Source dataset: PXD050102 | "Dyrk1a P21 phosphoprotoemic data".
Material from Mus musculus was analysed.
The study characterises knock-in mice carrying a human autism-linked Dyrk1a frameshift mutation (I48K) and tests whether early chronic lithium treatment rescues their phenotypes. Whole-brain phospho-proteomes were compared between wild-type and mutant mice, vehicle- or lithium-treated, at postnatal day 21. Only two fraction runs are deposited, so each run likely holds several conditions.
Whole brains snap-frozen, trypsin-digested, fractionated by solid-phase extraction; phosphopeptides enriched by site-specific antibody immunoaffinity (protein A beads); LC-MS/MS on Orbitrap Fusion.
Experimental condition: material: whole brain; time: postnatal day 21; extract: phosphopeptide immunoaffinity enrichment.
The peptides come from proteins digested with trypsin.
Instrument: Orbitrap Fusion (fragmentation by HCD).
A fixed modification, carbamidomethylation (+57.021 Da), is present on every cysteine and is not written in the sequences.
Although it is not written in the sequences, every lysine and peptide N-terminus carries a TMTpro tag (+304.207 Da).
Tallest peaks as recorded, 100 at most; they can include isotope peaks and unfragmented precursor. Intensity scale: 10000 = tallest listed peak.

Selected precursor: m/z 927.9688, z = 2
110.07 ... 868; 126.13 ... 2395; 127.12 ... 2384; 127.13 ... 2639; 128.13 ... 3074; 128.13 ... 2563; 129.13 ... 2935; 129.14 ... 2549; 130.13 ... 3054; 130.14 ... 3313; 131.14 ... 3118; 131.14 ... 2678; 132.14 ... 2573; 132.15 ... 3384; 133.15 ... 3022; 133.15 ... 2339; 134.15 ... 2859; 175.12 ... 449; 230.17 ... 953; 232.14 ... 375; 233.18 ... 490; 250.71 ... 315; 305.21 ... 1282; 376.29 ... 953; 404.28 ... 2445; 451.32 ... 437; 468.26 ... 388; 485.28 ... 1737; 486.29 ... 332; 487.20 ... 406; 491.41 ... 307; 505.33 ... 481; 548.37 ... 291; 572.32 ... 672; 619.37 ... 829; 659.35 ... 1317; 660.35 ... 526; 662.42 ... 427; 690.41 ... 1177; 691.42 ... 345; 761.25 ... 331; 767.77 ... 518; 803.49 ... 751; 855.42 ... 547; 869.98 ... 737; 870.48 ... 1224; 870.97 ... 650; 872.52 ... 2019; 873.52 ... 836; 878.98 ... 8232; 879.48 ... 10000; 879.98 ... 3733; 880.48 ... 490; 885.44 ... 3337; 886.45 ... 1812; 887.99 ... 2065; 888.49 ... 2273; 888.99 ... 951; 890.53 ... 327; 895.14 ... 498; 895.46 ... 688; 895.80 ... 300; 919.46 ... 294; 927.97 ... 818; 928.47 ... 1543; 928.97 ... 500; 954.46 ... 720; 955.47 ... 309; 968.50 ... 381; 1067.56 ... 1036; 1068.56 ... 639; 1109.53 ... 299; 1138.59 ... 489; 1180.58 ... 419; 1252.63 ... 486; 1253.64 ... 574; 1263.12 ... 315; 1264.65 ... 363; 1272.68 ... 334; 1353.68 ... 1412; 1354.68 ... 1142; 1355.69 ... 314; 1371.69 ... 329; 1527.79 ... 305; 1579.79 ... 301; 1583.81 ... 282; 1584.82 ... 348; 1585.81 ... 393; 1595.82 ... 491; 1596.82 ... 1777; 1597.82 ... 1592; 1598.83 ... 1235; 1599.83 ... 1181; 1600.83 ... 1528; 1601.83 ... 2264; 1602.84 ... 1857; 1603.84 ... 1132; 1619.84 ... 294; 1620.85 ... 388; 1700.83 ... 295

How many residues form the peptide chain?
A total of 15 residues.

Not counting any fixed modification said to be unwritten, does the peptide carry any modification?
Yes, the peptide is modified: phosphorylation on S6.

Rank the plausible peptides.
VTNAIS[+79.9663]PESSPGVGR
Match probability: 0.99
Runners-up: none found

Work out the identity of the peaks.
precursor-H3PO4²⁺+i at 879.48; precursor-H3PO4²⁺ at 878.98; precursor-H3PO4²⁺+2i at 879.98; reporter ion at 132.15; y9 at 885.44; reporter ion at 130.14; reporter ion at 131.14; reporter ion at 128.13; reporter ion at 130.13; reporter ion at 133.15; reporter ion at 129.13; reporter ion at 134.15; reporter ion at 131.14; reporter ion at 127.13; reporter ion at 132.14; reporter ion at 128.13; reporter ion at 129.14; b1 at 404.28; reporter ion at 126.13; reporter ion at 127.12; reporter ion at 133.15; b6-H3PO4 at 872.52; y9+i at 886.45; y5 at 485.28; precursor²⁺+i at 928.47; y14-H3PO4 at 1353.68; y7 at 659.35; cleaved tag at 305.21; b4 at 690.41; y14-H3PO4+i at 1354.68; b7 at 1067.56; a1 at 376.29; b6-H3PO4+i at 873.52; b3 at 619.37; precursor²⁺ at 927.97; b5 at 803.49; y10-H3PO4 at 954.46; y6 at 572.32; b7+i at 1068.56; y13-H3PO4+i at 1253.64; y7+i at 660.35; precursor²⁺+2i at 928.97; precursor-H3PO4²⁺+3i at 880.48; y12-H3PO4 at 1138.59; y13-H3PO4 at 1252.63; b2 at 505.33; y1 at 175.12; a4 at 662.42; y5-NH3 at 468.26; y2 at 232.14; b4+i at 691.42; b10-H3PO4 at 1272.68; y5+i at 486.29; y14-H3PO4+2i at 1355.69; y10-H3PO4+i at 955.47; precursor-NH3²⁺ at 919.46

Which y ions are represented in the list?
y1, y2, y5, y6, y7 and y9.